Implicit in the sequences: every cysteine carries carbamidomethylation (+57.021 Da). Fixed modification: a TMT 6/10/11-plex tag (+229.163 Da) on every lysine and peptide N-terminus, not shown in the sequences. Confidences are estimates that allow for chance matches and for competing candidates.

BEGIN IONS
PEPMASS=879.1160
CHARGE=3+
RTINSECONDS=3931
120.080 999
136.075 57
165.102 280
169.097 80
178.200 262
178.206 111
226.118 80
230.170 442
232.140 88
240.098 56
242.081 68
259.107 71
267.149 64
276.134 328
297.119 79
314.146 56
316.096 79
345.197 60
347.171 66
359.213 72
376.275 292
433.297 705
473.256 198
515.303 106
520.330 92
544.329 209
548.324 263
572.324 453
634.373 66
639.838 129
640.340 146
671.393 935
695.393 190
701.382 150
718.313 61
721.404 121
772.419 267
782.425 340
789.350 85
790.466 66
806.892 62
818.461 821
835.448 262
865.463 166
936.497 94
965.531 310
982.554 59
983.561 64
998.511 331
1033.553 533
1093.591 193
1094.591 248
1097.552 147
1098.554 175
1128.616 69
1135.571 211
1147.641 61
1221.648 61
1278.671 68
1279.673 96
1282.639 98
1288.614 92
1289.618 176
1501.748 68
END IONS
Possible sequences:
1) ENVVFFQQGM(ox)LPAM(ox)SFDGK | almost certain
Mods: oxidation on M10 and oxidation on M14 | Chemical formula: C113[13C]8H185N25[15N]2O34S2 | Precursor error: +1.3 ppm | Matched intensity: 67% | Backbone bonds with an ion: 15 of 18 | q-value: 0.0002 | Protein: UDP-N-acetylhexosamine pyrophosphorylase (Uap1, Q91YN5) | Position in protein: 189-207 | Measured neutral mass: 2634.326 Da
Assigned peaks:
y1+ 376.275
y2+ 433.297
y3+ 548.324
y4+ 695.393
y5+ 782.425
y8+ 1097.552
b1+ 359.213
b2+ 473.256
b3+ 572.324
b4+ 671.393
b5+ 818.461
b6+ 965.531
b7+ 1093.591
b8+ 1221.648
b9+ 1278.671
y6-CH4SO+ 865.463
y7-CH4SO+ 936.497
y8-CH4SO+ 1033.553
a3+ 544.329
a5+ 790.466
int PA 169.097
int FQ 276.134
int QQG 314.146
F immonium 120.080
cleaved tag 230.170
b7+ iso1 1094.591
y8+ iso1 1098.554
b9+ iso1 1279.673

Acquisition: The sample under study is from Mus musculus. Recorded for this sample: run type: fraction series; material: liver; genotype: Hlcs floxed; time: 24 h fasted; tmt mix: eGFP-injected control and iCre-injected Hlcs liver knockout; fraction: 6. The proteins were cleaved with trypsin. These are HCD spectra acquired on Orbitrap Fusion Lumos.